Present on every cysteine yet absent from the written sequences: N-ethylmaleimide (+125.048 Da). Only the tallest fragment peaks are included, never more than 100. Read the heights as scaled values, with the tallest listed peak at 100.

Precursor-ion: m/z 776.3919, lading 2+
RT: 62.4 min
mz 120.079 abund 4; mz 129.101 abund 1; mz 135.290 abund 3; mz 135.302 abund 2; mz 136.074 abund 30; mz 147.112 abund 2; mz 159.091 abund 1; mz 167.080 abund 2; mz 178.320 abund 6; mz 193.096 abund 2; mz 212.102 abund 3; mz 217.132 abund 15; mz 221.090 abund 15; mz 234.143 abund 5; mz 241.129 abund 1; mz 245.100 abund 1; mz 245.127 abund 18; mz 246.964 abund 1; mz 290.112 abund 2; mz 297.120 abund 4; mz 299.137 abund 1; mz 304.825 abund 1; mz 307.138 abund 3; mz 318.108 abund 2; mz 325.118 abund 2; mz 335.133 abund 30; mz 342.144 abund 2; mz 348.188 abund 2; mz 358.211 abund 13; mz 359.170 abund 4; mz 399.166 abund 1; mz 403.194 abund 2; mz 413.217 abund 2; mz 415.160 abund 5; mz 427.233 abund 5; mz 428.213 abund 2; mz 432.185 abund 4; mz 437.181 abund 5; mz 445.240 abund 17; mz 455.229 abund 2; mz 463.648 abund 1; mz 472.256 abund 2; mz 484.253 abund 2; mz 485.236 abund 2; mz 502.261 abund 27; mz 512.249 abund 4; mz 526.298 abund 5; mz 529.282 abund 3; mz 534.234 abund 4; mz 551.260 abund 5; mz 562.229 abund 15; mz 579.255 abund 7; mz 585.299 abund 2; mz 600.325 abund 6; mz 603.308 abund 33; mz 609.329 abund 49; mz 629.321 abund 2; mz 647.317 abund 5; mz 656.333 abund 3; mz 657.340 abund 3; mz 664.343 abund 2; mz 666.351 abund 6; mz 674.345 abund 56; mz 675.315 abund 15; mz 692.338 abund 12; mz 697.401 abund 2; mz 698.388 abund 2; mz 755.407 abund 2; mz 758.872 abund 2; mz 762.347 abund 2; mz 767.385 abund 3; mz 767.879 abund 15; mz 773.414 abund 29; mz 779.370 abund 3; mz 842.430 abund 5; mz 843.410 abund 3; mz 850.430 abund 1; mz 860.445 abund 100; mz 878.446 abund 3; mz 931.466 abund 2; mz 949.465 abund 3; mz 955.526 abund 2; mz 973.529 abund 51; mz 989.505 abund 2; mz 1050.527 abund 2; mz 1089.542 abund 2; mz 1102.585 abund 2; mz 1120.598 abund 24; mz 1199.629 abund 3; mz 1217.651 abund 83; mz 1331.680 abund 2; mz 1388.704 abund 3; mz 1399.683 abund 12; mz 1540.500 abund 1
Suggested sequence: YGNPFLSVATGPNSK [99%]
Modifications: none
Calculated mass: 1550.7729 Da
Explained intensity: 90%
Backbone bonds with an ion: 14 of 14
Precursor neutral mass: 1550.769 Da
Order not shown by the fragments: none
Ions assigned:
ion	m/z
y1	147.11
y2	234.14
y3	348.19
y4	445.24
y5	502.26
y6	603.31
y7	674.35
y8	773.41
y9	860.45
y10	973.53
y11	1120.60
y12	1217.65
y12++	609.33
y13	1331.68
y13++	666.35
y14	1388.70
b2	221.09
b3	335.13
b4	432.19
b5	579.26
b6	692.34
b7	779.37
b8	878.45
b10	1050.53
y1-H2O	129.10
y4-H2O	427.23
y4-NH3	428.21
y5-H2O	484.25
y5-NH3	485.24
y6-H2O	585.30
y7-H2O	656.33
y8-H2O	755.41
y9-H2O	842.43
y9-NH3	843.41
y10-H2O	955.53
y11-H2O	1102.59
y12-H2O	1199.63
y12-H2O++	600.33
y13-H2O++	657.34
b3-NH3	318.11
b4-NH3	415.16
b5-NH3	562.23
b6-NH3	675.32
b7-NH3	762.35
b9-H2O	931.47
b11-H2O	1089.54
a2	193.10
a3	307.14
a5	551.26
a6	664.34
p-H2O++	767.39
p-NH3++	767.88
internal NP	212.10
internal PF-CO	217.13
internal PF	245.13
internal PNS	299.14
internal PFL	358.21
internal NPF	359.17
internal NPFL	472.26
imm. F	120.08
imm. Y	136.07

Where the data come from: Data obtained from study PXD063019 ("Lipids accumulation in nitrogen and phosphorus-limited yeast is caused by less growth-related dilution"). The study's record names Yarrowia lipolytica and Rhodotorula toruloides. The sample: strain: IFO0880; material: cells; method: label-free data-dependent acquisition, Orbitrap Fusion Lumos. Digestion protease: trypsin. These are HCD spectra.